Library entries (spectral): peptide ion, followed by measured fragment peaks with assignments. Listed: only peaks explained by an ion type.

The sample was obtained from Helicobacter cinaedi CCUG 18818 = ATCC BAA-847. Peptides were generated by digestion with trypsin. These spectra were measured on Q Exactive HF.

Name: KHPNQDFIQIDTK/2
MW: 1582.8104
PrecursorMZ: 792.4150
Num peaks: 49
101.071 40 immonium Q
110.072 677 immonium H
129.102 719 y1-H2O
130.086 156 y1-NH3
147.113 223 y1
212.103 141 int PN
230.151 105 y2-H2O
235.119 170 int HP
242.150 93 int IQ
248.161 724 y2
249.135 119 b2-NH3
266.161 587 b2
340.161 165 int PNQ
345.178 55 y3-H2O
363.185 288 y3
389.218 36 int FIQ
434.209 38 b7++
455.189 292 int PNQD
476.273 230 y4
504.245 61 int QDFI
554.777 66 b9++
586.320 60 y5-H2O
587.306 112 b5-H2O
602.254 208 int PNQDF
604.332 251 y5
605.326 92 b5
651.317 39 y11-NH3++
659.835 154 y11++
660.338 163 y11++ isotope
715.338 203 int PNQDFI
717.422 186 y6
719.361 171 b12++
728.364 154 y12++
864.476 177 y7
867.412 63 b7
962.485 54 b8-H2O
963.461 41 b8-NH3
979.520 123 y8
980.498 193 b8
1090.538 66 b9-H2O
1107.565 79 y9
1108.557 154 b9
1203.587 52 y10-H2O
1204.583 73 y10-NH3
1221.622 190 b10
1301.657 122 y11-NH3
1318.665 999 y11
1336.650 94 b11
1337.651 133 b11 isotope
Assignment confidence: secure